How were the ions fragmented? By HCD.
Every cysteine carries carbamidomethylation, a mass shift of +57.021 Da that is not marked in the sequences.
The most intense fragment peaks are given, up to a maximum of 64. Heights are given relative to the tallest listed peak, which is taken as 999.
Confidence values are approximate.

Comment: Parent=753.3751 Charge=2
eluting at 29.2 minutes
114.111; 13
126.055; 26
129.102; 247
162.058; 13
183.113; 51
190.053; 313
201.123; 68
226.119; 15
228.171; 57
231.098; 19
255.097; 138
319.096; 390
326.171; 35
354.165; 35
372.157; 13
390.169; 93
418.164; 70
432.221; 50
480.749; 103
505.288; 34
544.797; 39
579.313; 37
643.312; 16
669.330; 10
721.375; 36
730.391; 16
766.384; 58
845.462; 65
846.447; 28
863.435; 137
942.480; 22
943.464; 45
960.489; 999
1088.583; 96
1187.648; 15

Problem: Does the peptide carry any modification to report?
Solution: Yes. Reportable: acetylation on the N-terminus and oxidation on M1.

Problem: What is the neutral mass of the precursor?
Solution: M = (m/z − 1.00728) × 2 = 1504.736 Da.

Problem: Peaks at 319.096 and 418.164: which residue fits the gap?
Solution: Observed difference: 99.068. Matching residue: valine (V). Residue mass: 99.068.

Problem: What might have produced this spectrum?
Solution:
1. [+42.0106]-M[+15.9949]EVKPPPGRPQPD | 99%

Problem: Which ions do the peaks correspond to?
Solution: {"a1": 162.058, "b1": 190.053, "internal PQ": 226.119, "internal VK": 228.171, "y2": 231.098, "b2-CH4SO": 255.097, "b2": 319.096, "b3-CH4SO": 354.165, "a3": 390.169, "b3": 418.164, "y8 2+": 432.221, "y9 2+": 480.749, "internal PPPGR": 505.288, "y10 2+": 544.797, "b5-CH4SO": 579.313, "b5": 643.312, "y6": 669.330, "p-CH4SO 2+": 721.375, "y7": 766.384, "y8": 863.435, "y9-H2O": 942.480, "y9-NH3": 943.464, "y9": 960.489, "y10": 1088.583, "y11": 1187.648}

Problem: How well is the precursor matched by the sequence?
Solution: The expected m/z is 753.3745, making the error +0.8 ppm.